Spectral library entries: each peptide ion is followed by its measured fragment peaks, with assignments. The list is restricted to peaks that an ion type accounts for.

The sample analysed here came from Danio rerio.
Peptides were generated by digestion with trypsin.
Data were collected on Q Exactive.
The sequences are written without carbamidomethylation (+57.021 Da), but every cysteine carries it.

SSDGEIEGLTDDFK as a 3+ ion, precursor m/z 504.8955
[120.081 100] "imm F"
[129.102 38] "y1-18"
[130.086 19] "y1-17"
[147.076 15] "a2"
[147.113 36] "y1"
[175.071 11] "b2"
[294.180 46] "y2"
[300.154 8] "internal-GEI"
[302.097 18] "internal-DGE"
[332.108 24] "internal-TDD"
[409.206 20] "y3"
[458.151 13] "b5-18"
[476.162 16] "b5"
[524.233 19] "y4"
[625.281 44] "y5"
[738.360 8] "y6"
[795.381 28] "y7"
Chance of being right: 99%

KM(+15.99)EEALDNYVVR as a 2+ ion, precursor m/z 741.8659
[136.075 34] "imm Y"
[175.119 55] "y1"
[212.138 44] "b2-64"
[276.137 14] "b2"
[341.181 19] "b3-64"
[650.360 62] "y5"
[709.865 100] "parent-64^2"
[765.382 30] "y6"
[878.472 40] "y7"
[949.508 56] "y8"
[1078.549 36] "y9"
[1145.547 10] "b10-64"
[1207.594 78] "y10"
[1290.626 59] "y11-64"
[1354.628 13] "y11"
Chance of being right: 99%

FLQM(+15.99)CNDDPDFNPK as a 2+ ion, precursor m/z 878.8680
[129.102 34] "y1-18"
[130.086 11] "y1-17"
[147.113 22] "y1"
[212.103 10] "internal-NP"
[213.086 11] "internal-DP"
[226.155 12] "y2-18"
[233.165 43] "a2"
[242.150 10] "internal-LQ"
[244.165 57] "y2"
[261.160 14] "b2"
[276.101 13] "internal-QM(+15.99)"
[341.181 14] "y3-17"
[358.207 26] "y3"
[389.219 13] "b3"
[474.199 18] "internal-PDFN"
[505.277 30] "y4"
[536.253 7] "b4"
[700.335 7] "y6-17"
[717.353 100] "y6"
[739.792 12] "y12-18^2"
[832.391 16] "y7"
[947.408 9] "y8"
[1061.459 17] "y9"
[1221.480 24] "y10"
[1368.533 10] "y11"
Chance of being right: 99%